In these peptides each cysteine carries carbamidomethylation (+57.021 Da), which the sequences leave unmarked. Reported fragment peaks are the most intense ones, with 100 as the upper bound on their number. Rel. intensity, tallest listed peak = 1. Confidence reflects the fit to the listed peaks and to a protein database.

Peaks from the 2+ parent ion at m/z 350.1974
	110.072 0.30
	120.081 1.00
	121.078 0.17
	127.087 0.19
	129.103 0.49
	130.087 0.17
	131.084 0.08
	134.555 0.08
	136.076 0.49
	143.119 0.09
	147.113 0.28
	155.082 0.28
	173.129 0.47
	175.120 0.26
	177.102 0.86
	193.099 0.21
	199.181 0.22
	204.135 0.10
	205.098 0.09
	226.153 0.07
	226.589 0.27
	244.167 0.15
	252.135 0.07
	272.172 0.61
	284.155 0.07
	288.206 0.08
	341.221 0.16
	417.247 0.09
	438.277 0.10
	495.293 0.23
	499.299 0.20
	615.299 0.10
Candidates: {"GFGPPPK": "99%"}
Modified residues: none
Calculated monoisotopic mass: 698.3752 Da
Precursor error: +7.3 ppm
Matched intensity: 45%
Bonds covered: 5 of 6
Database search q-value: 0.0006
Precursor neutral mass: 698.380 Da
Residues whose order the peaks leave open: G1-F2
Ion assignments: 120.081 imm(F), 129.103 y1-H2O+, 130.087 y1-NH3+, 147.113 y1+, 177.102 a2+, 205.098 b2+, 244.167 y2+, 252.135 internal GPP, 341.221 y3+, 438.277 y4+, 495.293 y5+

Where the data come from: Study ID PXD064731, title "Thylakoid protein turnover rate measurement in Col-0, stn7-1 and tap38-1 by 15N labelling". The sample is from Arabidopsis thaliana. Sample conditions: strain: Col-0; genotype: wild type; treatment: 15N metabolic labelling. Digest: trypsin. These are HCD spectra acquired on Orbitrap Exploris 240.